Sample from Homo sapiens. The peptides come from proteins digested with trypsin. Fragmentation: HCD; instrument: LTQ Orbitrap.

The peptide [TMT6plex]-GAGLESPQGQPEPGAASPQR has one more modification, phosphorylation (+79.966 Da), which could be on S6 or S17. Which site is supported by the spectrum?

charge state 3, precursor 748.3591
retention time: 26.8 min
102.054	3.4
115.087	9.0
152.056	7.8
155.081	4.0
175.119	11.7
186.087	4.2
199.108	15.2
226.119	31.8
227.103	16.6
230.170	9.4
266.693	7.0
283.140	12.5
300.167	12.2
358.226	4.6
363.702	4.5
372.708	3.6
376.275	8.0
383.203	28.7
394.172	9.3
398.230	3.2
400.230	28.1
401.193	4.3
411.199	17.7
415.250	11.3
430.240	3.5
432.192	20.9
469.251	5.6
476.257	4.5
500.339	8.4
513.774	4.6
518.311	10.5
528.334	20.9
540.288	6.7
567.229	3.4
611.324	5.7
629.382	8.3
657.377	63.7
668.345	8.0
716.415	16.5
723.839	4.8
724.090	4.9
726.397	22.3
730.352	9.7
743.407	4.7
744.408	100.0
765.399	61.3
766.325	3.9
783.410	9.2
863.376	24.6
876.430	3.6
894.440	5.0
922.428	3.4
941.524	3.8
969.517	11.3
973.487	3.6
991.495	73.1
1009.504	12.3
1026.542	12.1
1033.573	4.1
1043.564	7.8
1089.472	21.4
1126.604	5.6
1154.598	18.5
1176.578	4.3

Agreement with y8++ at 432.192, b6+ at 744.408 and y8+ at 863.376 is found for S17 but not for S6. Site: S17. Peptide: [TMT6plex]-GAGLESPQGQPEPGAAS[Phospho]PQR.

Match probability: 99%
Ion assignments:
m/z 102.054: immonium E
m/z 155.081: PG internal
m/z 175.119: y1+
m/z 186.087: QG internal
m/z 199.108: PE-CO internal
m/z 226.119: PQ internal
m/z 227.103: PE internal
m/z 230.170: tag ion
m/z 283.140: PQG internal
m/z 358.226: b2+
m/z 383.203: y3-NH3+
m/z 400.230: y3+
m/z 411.199: PQGQ internal
m/z 415.250: b3+
m/z 432.192: y8++
m/z 469.251: y4-H3PO4+
m/z 500.339: a4+
m/z 528.334: b4+
m/z 540.288: y5-H3PO4+
m/z 567.229: y4+
m/z 611.324: y6-H3PO4+
m/z 629.382: a5+
m/z 657.377: b5+
m/z 668.345: y7-H3PO4+
m/z 716.415: a6+
m/z 726.397: b6-H2O+
m/z 744.408: b6+
m/z 765.399: y8-H3PO4+
m/z 766.325: y7+
m/z 863.376: y8+
m/z 894.440: y9-H3PO4+
m/z 941.524: a8+
m/z 969.517: b8+
m/z 991.495: y10-H3PO4+
m/z 1026.542: b9+
m/z 1089.472: y10+
m/z 1126.604: a10+
m/z 1154.598: b10+
m/z 1176.578: y12-H3PO4+